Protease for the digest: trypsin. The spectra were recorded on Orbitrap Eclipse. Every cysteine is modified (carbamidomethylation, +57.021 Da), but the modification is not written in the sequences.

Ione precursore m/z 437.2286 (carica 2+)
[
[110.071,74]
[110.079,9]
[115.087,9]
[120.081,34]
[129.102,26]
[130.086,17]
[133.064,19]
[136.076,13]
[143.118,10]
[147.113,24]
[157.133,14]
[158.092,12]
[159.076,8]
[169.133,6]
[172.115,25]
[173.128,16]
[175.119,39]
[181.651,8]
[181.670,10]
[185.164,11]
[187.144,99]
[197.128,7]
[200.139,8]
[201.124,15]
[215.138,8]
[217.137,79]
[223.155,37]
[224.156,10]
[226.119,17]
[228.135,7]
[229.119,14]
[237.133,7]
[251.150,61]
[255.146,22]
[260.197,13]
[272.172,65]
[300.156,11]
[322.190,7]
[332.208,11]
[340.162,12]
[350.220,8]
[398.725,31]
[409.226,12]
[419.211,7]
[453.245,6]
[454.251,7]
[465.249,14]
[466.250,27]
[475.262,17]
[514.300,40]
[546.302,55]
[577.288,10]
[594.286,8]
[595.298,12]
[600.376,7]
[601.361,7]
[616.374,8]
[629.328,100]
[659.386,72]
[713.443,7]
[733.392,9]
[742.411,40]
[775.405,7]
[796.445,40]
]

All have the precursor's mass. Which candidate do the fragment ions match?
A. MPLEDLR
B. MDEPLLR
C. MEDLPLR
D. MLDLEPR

Best fit: D

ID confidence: near certain
Fragment matches: y_1-NH3+ (158.092) | y_1+ (175.119) | a_2+ (217.137) | y_2-NH3+ (255.146) | y_2+ (272.172) | y_4+ (514.300) | y_5+ (629.328) | y_6+ (742.411)